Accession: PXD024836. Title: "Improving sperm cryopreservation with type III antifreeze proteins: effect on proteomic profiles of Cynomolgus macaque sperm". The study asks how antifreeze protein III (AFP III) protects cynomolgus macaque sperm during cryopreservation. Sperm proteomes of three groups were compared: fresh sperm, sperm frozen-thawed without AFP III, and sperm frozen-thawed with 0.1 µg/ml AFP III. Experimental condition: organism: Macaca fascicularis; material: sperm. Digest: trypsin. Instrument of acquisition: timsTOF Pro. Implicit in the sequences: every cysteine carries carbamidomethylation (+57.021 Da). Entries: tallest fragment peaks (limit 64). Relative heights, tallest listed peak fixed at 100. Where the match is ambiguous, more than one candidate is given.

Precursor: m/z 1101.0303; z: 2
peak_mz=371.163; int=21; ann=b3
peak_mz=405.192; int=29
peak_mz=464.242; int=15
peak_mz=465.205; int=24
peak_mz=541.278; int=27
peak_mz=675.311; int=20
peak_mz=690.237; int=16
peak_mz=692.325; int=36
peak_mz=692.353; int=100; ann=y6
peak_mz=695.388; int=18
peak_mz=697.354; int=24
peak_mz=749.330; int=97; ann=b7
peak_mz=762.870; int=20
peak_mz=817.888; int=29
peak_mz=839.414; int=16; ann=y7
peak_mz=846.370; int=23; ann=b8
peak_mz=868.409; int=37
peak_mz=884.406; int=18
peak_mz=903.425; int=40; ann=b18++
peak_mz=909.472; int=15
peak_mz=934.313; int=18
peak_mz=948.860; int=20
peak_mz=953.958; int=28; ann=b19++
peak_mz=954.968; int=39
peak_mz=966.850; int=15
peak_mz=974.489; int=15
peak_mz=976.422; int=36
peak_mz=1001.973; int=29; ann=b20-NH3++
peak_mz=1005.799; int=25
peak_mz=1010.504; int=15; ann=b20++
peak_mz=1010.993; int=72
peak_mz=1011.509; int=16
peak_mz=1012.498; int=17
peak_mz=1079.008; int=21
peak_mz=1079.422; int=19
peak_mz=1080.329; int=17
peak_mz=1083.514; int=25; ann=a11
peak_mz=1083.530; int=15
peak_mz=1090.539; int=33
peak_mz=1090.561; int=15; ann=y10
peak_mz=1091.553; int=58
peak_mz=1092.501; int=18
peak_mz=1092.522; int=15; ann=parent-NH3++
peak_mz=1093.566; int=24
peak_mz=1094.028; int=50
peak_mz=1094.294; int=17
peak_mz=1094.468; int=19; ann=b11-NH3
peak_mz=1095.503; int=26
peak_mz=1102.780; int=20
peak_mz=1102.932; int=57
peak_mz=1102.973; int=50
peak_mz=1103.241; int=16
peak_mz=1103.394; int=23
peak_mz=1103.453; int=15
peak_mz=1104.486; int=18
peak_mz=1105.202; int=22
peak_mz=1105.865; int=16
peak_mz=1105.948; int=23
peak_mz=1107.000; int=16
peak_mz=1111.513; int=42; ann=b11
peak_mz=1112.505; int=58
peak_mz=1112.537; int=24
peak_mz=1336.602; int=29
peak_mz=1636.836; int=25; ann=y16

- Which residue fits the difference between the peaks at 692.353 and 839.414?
  Peak-to-peak difference 147.061; matches phenylalanine (F), residue mass 147.068.

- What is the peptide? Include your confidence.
  NQQGHPSPPPAPGPFPQATLY
Est. probability: 0.99

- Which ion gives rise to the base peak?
  The peak at m/z 692.353 is y6: the last 6 residues (PQATLY), charge 1+.